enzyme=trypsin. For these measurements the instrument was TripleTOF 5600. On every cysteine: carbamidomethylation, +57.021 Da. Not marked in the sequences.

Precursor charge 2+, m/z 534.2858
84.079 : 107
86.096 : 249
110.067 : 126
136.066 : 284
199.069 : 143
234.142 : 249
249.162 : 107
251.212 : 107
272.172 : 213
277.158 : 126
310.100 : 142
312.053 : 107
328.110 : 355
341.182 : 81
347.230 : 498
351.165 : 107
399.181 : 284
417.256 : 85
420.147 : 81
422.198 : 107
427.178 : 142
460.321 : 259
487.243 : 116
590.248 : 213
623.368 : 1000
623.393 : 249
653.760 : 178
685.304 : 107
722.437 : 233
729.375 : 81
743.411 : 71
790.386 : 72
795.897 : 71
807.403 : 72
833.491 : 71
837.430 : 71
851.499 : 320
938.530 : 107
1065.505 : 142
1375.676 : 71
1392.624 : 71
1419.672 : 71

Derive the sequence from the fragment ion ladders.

Precursor at m/z 534.2858 and 2+, hence neutral mass 1066.557 Da.

y series, read from the C-terminus, starting from water plus a proton (19.018):
y2 234.142: +215.124 = tentatively K + S, order unknown
y3 347.230: +113.088 = L/I
y4 460.321: +113.091 = L/I
y5 623.368: +163.047 = Y
y6 722.437: +99.069 = V
y7 851.499: +129.062 = E
y8 938.530: +87.031 = S
The gap from the last y ion to the whole peptide (MH+) is 129.03, which corresponds to E

What the steps support is ESEVYLL[gap 215.124]; they leave the rest open. Leu and Ile weigh the same, so both are written L.

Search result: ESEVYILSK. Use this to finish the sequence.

SK weighs 215.127, for the gap of 215.124.
The whole peptide comes to 1066.555 Da, against 1066.557 measured.

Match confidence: 0.99
Fragment assignments:
* 234.142 = y2 +SK
* 347.230 = y3 +L
* 460.321 = y4 +I
* 623.368 = y5 +Y
* 722.437 = y6 +V
* 851.499 = y7 +E
* 938.530 = y8 +S
* 833.491 = y7-H2O
* 199.069 = b2-H2O
* 328.110 = b3-H2O
* 427.178 = b4-H2O
* 590.248 = b5-H2O
* 249.162 = internal YI-CO
* 277.158 = internal YI
* 86.096 = imm L/I